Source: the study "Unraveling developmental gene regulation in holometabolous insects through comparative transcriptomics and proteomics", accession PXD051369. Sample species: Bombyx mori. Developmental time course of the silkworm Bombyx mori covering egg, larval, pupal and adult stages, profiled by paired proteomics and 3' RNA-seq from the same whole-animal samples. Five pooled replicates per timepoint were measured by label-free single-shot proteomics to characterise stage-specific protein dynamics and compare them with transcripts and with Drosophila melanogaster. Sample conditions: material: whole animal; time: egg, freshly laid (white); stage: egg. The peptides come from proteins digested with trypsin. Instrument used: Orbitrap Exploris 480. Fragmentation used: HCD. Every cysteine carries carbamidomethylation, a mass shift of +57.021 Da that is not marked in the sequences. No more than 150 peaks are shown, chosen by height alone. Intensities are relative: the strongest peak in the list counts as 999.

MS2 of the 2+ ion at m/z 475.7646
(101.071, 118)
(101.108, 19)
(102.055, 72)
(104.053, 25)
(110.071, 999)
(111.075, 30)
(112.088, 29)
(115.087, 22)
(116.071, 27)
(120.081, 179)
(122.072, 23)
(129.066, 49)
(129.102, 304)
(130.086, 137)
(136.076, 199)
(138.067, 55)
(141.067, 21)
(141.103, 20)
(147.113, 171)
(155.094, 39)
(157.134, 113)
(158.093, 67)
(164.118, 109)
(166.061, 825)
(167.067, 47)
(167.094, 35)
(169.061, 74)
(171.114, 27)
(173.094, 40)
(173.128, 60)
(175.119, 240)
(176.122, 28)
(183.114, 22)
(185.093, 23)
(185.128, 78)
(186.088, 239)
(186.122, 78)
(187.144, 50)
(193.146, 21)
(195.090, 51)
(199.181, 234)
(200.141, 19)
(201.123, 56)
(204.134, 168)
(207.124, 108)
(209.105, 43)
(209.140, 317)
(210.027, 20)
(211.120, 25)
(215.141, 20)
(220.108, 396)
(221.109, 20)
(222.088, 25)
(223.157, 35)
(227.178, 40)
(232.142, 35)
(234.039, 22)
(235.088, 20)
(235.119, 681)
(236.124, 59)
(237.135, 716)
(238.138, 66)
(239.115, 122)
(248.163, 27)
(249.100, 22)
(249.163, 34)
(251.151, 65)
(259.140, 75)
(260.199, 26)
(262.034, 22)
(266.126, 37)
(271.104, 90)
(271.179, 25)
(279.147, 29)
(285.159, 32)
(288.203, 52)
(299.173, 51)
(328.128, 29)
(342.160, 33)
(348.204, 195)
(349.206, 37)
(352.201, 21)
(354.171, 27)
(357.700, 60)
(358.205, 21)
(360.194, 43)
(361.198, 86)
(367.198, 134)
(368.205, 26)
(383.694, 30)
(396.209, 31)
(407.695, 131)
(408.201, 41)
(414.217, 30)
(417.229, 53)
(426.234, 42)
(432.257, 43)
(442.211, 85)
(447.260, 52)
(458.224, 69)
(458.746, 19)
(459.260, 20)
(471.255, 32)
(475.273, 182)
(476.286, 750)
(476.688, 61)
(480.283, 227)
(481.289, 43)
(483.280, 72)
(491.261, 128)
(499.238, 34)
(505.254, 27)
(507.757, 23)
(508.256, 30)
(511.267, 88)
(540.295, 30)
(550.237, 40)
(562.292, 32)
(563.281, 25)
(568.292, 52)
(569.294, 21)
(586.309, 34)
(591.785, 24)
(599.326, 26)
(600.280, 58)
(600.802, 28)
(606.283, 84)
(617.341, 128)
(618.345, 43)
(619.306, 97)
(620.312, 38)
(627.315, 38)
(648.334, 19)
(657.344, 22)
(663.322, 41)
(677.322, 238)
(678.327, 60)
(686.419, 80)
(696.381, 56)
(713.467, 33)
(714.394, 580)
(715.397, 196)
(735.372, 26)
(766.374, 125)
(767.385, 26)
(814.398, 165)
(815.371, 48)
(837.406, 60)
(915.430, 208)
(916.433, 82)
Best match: VHPHLYGK [99%]
Calculated mass: 949.5134 Da | Explained intensity: 35% | Bonds covered: 7 of 7 | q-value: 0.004 | Precursor neutral mass: 949.515 Da | Cleavage: one end was not made by the enzyme
Ion assignments: immonium H at 110.071 | b2 at 237.135 | y6 at 714.394 | a2 at 209.140 | y1-H2O at 129.102 | y4 at 480.283 | immonium Y at 136.076 | y6 isotope at 715.397 | int PHL at 348.204 | y1 at 147.113 | y2 at 204.134 | y1-NH3 at 130.086 | y3 at 367.198 | y5 at 617.341 | int PHLY at 511.267 | y2-H2O at 186.122 | b2 isotope at 238.138 | y6++ at 357.700 | int PHLYG at 568.292 | y4 isotope at 481.289 | y5 isotope at 618.345 | y7++ at 426.234 | int PHL isotope at 349.206 | int HLY at 414.217 | immonium H isotope at 111.075 | y3 isotope at 368.205 | int PHLYG isotope at 569.294 | y6++ isotope at 358.205 | immonium K at 101.108